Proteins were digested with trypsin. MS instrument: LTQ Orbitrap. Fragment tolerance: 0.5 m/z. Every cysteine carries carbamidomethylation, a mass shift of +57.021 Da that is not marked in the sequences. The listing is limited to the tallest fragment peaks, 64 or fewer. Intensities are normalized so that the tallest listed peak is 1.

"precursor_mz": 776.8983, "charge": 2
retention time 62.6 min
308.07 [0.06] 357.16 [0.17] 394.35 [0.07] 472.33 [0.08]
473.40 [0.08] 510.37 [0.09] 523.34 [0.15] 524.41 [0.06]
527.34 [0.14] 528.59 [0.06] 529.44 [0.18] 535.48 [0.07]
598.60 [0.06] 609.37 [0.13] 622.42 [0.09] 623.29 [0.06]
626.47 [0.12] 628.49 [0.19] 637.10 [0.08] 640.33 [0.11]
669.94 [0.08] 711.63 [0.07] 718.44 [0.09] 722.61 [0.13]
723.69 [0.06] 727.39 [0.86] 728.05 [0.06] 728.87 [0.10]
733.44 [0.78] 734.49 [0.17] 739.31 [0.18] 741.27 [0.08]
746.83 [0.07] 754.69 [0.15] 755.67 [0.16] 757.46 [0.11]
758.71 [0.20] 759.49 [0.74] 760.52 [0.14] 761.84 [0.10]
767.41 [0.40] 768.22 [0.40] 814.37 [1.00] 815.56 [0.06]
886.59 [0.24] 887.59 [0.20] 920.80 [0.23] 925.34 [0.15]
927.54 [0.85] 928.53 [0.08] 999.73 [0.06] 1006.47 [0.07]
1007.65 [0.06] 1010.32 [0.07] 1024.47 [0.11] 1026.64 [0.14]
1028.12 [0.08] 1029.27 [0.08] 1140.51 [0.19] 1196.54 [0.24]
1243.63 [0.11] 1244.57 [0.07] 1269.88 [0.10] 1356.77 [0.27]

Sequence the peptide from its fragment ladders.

Taking the precursor at m/z 776.8983 with its charge of 2+, we get a neutral mass of 1551.782 Da.

We read the y series from the C-terminus, starting from water plus a proton (19.018):
y ion 357.16: +338.14 = a gap of unknown composition
y ion 472.33: +115.17 = D
y ion 529.44: +57.11 = G
y ion 628.49: +99.05 = V
y ion 757.46: +128.97 = E
y ion 814.37: +56.91 = G
y ion 927.54: +113.17 = L/I
y ion 1026.64: +99.10 = V
y ion 1140.51: +113.87 = N
y ion 1269.88: +129.37 = E
y ion 1356.77: +86.89 = S
Between the last y ion and the whole peptide (MH+): 196.02 = tentatively P + V, order unknown

b series (read from the N-terminus; start 1.007, a proton):
b ion 527.34: +526.33 = a gap of unknown composition
b ion 626.47: +99.13 = V
b ion 925.34: +298.87 = tentatively L/I + W, order unknown
b ion 1024.47: +99.13 = V
b ion 1196.54: +172.07 = tentatively A + T, or D + G, order unknown
The last b ion falls 338.24 short of MH+ minus water, which corresponds to a gap of unknown composition

Partial sequence: [196.02 Da]SENVLGEVGD[338.14 Da]. I and L are not distinguished.

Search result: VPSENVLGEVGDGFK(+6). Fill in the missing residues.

196.02: VP, 196.121 by calculation
338.14: GFK(+6), 338.205 by calculation
The peptide's calculated mass is 1551.788 Da.

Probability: 99%
Peak identities:
357.16 → y3
472.33 → y4
510.37 → b5-17
527.34 → b5
529.44 → y5
609.37 → b6-17
626.47 → b6
628.49 → y6
727.39 → y14^2
739.31 → b7 or y7-18
757.46 → y7
768.22 → precursor-18^2
814.37 → y8
815.56 → y8 iso1
925.34 → b9
927.54 → y9
928.53 → y9 iso1
1006.47 → b10-18
1024.47 → b10
1026.64 → y10
1140.51 → y11
1196.54 → b12
1269.88 → y12
1356.77 → y13